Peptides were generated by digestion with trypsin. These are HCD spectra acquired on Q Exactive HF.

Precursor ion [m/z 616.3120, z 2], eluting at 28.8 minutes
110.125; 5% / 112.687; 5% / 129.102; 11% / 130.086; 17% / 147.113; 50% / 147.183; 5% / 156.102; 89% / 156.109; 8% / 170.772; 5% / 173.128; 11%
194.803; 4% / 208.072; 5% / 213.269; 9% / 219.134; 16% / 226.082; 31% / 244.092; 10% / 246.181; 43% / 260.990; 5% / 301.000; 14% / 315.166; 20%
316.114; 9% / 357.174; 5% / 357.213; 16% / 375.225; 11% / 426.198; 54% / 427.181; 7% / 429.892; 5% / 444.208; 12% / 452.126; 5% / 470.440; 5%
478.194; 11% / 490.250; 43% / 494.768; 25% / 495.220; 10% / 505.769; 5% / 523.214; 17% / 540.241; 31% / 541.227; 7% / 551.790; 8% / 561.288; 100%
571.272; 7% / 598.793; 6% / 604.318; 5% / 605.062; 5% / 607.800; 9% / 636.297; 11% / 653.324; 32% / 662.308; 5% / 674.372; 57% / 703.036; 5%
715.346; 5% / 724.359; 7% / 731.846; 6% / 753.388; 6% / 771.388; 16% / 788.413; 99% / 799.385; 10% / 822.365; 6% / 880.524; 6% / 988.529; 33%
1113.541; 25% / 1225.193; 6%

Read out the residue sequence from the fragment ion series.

The precursor m/z of 616.3120 at charge 2+ translates to a neutral mass of 1230.609 Da.

The y ions, taken from the C-terminus, build up from water plus a proton (19.018):
y1 147.113: +128.095 = K
y2 246.181: +99.068 = V
y3 375.225: +129.044 = E
y4 490.250: +115.025 = D
y5 561.288: +71.038 = A
y6 674.372: +113.084 = L/I
y7 788.413: +114.041 = N
y? 988.529: +200.116 = a gap that could be L/I + S, or T + V
Gap between the last y ion and the whole peptide (MH+): 243.09 = a gap that could be D + Q, or E + N, or G + W

b series, N-terminal end first, starting from the mass of a proton (1.007):
b2 244.092: +243.085 = a gap that could be D + Q, or E + N, or G + W
b? 444.208: +200.116 = a gap that could be L/I + S, or T + V

Partial sequence: [243.085 Da][200.116 Da]NLADEVK. Mass does not tell L from I, so L stands for either.

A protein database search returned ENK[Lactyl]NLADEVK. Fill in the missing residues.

EN accounts for the 243.085 gap (calc. 243.086).
K[Lactyl] accounts for the 200.116 gap (calc. 200.116).
Peptide mass: 1230.609 Da (calculated).

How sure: 90%
Ion assignments: 129.102 [y1-H2O]; 130.086 [y1-NH3]; 147.113 [y1]; 226.082 [b2-H2O]; 244.092 [b2]; 246.181 [y2]; 315.166 [int. NK[Lactyl]]; 316.114 [int. ADE]; 357.213 [y3-H2O]; 375.225 [y3]; 426.198 [b3-H2O]; 427.181 [b3-NH3]; 444.208 [b3]; 490.250 [y4]; 494.768 [y8++]; 540.241 [b4-H2O]; 541.227 [b4-NH3]; 551.790 [y9++]; 561.288 [y5]; 607.800 [precursor-NH3++]; 653.324 [b5-H2O]; 674.372 [y6]; 724.359 [b6-H2O]; 771.388 [y7-NH3]; 788.413 [y7]; 988.529 [y8]